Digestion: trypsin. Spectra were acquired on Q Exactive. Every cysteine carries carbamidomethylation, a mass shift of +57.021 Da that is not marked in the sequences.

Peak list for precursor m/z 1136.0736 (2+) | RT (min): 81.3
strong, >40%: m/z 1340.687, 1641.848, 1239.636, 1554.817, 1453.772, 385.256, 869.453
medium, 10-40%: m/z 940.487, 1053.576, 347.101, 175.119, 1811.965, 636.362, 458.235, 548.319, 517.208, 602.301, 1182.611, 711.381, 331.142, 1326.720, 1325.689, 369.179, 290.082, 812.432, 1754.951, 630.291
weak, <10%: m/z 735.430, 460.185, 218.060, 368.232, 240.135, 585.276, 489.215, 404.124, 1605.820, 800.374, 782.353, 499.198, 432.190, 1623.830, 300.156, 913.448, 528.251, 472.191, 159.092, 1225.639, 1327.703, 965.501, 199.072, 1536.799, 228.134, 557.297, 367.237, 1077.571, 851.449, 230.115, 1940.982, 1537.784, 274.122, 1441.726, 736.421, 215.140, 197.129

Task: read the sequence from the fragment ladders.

Precursor record: m/z 1136.0736 | charge 2+ | neutral mass 2270.133 Da.

The y-ion series, read from the C-terminus, with a start of 19.018 (water plus a proton):
y1 175.119: +156.101 = R
y3 385.256: +210.137 = a mass that would fit L/I + P
y4 548.319: +163.063 = Y
y5 711.381: +163.062 = Y
y6 812.432: +101.051 = T
y7 869.453: +57.021 = G
y8 940.487: +71.034 = A
y9 1053.576: +113.089 = L/I
y10 1182.611: +129.035 = E
y11 1239.636: +57.025 = G
y12 1340.687: +101.051 = T
y13 1453.772: +113.085 = L/I
y14 1554.817: +101.045 = T
y15 1641.848: +87.031 = S
y16 1754.951: +113.103 = L/I
y17 1811.965: +57.014 = G
The whole peptide (MH+) lies 459.17 above the last y ion, matching a gap that this step does not resolve

b ions: N-terminus first, starting mass one proton (1.007):
b? 331.142: +330.135 = a gap that this step does not resolve
b? 460.185: +129.043 = E
b? 517.208: +57.023 = G
b? 630.291: +113.083 = L/I

Reading, N- to C-terminus: {330.135}EGLSTLTGELAGTYY{210.137}R (unresolved stretches are given as masses). L stands for leucine or isoleucine, which have the same mass.

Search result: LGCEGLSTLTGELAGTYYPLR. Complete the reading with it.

330.135 = LGC(+57.02) (calculated 330.136)
210.137 = PL (calculated 210.137)
Calculated mass 2270.125 Da; observed 2270.133 Da.

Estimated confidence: 0.99
Explained peaks: 175.119: y1, 197.129: internal TL-H2O, 215.140: internal TL, 218.060: internal GC, 230.115: internal AGT, 290.082: internal CE, 300.156: internal EGL, 331.142: b3, 347.101: internal GCE, 368.232: y3-NH3, 385.256: y3, 404.124: internal GCEG, 432.190: a4, 460.185: b4, 489.215: a5, 499.198: b5-H2O, 517.208: b5, 548.319: y4, 602.301: a6, 630.291: b6, 711.381: y5, 812.432: y6, 851.449: y7-H2O, 869.453: y7, 913.448: b9-H2O, 940.487: y8, 1053.576: y9, 1182.611: y10, 1239.636: y11, 1340.687: y12, 1453.772: y13, 1536.799: y14-H2O, 1537.784: y14-NH3, 1554.817: y14, 1623.830: y15-H2O, 1641.848: y15, 1754.951: y16, 1811.965: y17, 1940.982: y18